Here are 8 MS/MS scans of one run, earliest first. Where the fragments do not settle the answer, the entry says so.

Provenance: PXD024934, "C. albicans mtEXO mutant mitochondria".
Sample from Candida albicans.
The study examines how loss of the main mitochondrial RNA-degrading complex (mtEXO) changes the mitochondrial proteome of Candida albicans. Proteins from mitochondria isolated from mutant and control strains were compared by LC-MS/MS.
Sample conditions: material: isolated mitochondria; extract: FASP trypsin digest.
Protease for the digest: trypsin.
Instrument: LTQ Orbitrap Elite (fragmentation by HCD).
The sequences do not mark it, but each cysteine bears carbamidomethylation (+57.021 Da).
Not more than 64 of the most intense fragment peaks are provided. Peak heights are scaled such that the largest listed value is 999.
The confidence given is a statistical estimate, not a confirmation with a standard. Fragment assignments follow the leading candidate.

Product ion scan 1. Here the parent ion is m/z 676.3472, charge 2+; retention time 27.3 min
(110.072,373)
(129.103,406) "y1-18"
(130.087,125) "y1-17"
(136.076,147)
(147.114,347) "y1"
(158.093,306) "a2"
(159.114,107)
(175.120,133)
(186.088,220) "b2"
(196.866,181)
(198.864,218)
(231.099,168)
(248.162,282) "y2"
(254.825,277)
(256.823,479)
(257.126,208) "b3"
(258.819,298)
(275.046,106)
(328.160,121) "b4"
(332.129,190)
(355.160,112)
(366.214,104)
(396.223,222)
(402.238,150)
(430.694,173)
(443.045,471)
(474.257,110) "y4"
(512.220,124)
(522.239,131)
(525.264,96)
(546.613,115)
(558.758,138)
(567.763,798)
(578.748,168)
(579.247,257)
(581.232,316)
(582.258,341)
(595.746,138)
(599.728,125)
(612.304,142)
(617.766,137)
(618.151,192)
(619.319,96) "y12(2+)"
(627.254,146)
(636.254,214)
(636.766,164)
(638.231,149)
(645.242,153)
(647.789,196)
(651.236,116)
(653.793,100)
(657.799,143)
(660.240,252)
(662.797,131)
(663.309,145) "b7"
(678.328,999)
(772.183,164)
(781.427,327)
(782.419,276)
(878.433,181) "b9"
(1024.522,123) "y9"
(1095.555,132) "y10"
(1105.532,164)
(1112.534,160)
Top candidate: NAAALEASKPETK with a sodium ion in place of a proton (+21.982 Da) (unlocalised) - very likely

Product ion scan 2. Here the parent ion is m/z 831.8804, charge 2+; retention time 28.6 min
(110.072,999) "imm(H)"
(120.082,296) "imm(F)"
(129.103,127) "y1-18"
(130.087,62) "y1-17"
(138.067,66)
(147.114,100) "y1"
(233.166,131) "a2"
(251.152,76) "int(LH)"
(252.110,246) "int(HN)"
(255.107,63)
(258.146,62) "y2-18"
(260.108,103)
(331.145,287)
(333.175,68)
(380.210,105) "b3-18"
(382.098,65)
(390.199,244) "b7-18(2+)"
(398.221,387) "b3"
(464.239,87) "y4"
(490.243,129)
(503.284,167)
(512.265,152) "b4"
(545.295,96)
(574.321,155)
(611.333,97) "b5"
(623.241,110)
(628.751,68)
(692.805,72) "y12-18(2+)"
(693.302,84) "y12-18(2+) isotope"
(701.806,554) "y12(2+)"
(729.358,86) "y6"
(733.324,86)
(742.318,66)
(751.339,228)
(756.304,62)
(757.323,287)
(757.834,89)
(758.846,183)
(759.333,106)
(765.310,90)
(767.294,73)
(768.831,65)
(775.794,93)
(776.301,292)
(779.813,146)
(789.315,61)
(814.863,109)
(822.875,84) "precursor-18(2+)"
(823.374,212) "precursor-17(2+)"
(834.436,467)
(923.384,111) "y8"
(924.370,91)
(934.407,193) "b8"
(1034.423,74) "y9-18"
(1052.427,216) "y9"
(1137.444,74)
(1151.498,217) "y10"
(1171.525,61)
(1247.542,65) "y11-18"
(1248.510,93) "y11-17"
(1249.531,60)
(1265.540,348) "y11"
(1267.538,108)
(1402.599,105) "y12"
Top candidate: FLHNVEGDHQSTEK, carrying a sodium ion in place of a proton (+21.982 Da) at an undetermined site - very likely

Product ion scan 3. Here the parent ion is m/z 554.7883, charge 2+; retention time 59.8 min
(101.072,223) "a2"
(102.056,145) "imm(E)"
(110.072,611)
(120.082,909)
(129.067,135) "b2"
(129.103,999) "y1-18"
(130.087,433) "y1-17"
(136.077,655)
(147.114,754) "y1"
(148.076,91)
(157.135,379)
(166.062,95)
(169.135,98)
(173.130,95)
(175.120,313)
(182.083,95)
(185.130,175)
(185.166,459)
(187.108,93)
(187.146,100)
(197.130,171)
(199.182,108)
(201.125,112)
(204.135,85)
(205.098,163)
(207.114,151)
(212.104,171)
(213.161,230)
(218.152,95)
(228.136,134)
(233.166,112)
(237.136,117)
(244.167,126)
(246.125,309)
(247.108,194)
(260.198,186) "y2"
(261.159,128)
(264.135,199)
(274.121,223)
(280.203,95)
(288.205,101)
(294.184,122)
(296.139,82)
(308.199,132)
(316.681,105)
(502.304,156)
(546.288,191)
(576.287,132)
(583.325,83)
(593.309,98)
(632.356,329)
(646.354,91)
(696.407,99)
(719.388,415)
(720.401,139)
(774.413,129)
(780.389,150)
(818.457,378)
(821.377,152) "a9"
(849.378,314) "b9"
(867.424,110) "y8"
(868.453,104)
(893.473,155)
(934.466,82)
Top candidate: GALNVDGAELK and a sodium ion in place of a proton (+21.982 Da), position not fixed by the fragments - toss-up

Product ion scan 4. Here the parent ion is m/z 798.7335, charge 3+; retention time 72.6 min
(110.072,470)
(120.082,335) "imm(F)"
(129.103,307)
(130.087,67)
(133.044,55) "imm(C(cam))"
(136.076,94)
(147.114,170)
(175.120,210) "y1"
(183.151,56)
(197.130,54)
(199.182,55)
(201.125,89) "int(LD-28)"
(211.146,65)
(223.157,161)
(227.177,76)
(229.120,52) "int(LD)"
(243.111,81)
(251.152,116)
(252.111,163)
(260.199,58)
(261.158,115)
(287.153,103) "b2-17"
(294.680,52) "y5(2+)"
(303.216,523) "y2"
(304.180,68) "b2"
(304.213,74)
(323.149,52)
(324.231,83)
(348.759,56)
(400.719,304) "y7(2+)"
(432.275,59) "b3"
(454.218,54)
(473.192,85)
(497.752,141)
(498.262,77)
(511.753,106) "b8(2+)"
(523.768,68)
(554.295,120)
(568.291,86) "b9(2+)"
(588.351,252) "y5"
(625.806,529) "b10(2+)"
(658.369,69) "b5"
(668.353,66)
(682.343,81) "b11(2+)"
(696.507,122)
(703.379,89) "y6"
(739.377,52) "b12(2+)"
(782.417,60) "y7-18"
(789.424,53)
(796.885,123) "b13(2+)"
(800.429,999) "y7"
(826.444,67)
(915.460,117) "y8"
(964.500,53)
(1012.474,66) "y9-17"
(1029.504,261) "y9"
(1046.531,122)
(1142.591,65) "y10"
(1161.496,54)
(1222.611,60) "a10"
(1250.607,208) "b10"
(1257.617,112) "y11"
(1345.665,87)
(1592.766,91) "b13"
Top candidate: FRKPEGCFLDINDPDGIDKR with an M+2 precursor - near certain
Chemical formula: C104H162N30O33S
Backbone bonds with an ion: 13 of 19
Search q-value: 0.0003

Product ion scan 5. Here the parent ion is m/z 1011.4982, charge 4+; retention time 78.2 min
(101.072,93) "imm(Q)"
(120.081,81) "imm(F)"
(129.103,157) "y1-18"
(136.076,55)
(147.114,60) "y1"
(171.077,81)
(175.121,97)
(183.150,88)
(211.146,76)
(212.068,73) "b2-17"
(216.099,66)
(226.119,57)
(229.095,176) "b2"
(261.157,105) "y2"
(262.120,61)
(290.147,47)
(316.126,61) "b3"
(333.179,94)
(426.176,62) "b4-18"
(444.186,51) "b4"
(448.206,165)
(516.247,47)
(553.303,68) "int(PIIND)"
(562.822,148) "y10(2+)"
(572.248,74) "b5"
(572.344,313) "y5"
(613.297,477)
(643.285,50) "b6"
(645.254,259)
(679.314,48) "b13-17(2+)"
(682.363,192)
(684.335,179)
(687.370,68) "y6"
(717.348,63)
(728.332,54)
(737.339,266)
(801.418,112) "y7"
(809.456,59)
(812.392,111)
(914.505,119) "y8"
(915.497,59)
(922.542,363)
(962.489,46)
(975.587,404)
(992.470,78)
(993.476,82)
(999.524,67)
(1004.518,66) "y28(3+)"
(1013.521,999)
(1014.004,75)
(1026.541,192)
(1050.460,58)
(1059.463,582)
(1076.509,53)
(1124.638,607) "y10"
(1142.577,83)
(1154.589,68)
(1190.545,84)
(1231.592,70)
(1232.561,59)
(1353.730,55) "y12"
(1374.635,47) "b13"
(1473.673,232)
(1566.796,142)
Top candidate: NNSQQATAQSTSRPQPSPAFNTADTSTQPIINDPTLNK with an M+2 precursor - toss-up or NNSQQATAQSTSRPQPSPAFN[Deamidated]TADTSTQPIINDPTLNK with an M+1 precursor - long shot or NNSQQATAQSTSRPQ[Deamidated]PSPAFNTADTSTQPIINDPTLNK with an M+1 precursor - long shot

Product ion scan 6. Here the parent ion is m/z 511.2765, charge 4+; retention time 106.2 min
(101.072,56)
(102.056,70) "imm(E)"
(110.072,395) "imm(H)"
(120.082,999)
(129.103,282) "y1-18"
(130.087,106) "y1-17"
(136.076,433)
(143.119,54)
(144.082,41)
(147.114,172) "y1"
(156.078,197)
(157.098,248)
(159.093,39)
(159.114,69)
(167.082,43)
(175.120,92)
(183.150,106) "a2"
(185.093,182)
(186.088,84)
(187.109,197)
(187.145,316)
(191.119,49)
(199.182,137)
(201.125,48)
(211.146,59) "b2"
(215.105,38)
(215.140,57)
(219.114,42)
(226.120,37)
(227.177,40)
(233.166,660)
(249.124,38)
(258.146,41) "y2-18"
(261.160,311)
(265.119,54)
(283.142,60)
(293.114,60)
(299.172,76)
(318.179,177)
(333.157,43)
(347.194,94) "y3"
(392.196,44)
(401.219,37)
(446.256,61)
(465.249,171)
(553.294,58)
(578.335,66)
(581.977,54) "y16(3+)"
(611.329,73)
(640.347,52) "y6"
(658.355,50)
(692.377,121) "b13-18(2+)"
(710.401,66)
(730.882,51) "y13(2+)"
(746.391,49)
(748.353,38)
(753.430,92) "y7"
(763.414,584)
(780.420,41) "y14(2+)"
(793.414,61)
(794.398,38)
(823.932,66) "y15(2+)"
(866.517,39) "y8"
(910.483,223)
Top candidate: IPSPSVDDINHILGHVAEK with an M+1 precursor - near certain
Chemical formula: C90H145N25O29
Backbone bonds with an ion: 10 of 18
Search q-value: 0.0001

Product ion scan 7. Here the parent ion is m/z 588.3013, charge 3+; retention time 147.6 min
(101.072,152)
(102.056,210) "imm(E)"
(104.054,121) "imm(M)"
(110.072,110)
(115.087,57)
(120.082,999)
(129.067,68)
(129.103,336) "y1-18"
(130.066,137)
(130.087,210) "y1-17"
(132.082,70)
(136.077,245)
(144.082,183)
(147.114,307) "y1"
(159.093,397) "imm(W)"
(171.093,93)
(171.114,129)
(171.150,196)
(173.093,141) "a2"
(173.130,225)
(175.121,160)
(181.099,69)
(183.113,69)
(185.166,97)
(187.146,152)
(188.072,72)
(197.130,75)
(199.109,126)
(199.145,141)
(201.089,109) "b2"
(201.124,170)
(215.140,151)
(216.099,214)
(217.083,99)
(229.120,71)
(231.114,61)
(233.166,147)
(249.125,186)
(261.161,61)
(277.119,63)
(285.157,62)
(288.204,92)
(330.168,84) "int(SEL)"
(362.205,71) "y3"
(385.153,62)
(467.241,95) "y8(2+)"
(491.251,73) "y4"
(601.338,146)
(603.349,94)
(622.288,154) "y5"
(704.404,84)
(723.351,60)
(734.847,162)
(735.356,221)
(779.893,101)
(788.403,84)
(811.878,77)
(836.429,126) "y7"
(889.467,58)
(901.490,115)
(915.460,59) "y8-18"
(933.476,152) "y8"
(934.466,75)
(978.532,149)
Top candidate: AEWSELIPTIMENTK with an M+1 precursor - near certain
Chemical formula: C78H124N18O26S
Backbone bonds with an ion: 7 of 14
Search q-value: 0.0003

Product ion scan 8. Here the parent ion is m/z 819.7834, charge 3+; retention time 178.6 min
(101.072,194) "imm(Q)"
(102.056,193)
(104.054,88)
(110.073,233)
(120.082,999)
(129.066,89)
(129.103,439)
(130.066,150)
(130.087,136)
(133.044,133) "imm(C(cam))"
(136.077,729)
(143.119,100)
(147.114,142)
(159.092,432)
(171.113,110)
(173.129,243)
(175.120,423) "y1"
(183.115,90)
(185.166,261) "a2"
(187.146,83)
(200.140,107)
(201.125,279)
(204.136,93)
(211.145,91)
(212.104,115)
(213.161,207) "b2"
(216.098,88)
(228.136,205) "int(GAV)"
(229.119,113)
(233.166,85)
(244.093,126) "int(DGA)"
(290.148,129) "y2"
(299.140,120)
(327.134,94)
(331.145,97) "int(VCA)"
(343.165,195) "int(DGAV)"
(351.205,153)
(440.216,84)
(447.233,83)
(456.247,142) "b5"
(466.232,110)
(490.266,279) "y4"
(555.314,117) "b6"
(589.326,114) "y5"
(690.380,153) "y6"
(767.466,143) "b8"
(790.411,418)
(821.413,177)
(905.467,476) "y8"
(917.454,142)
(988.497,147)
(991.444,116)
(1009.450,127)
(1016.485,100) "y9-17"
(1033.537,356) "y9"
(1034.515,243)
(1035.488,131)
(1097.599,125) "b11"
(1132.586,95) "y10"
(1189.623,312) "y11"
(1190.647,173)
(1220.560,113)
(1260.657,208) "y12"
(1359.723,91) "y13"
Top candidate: VLDGAVLVVCAVAGVQSQTVTVDR with an M+1 precursor - near certain
Chemical formula: C105H182N30O35S
Backbone bonds with an ion: 15 of 23
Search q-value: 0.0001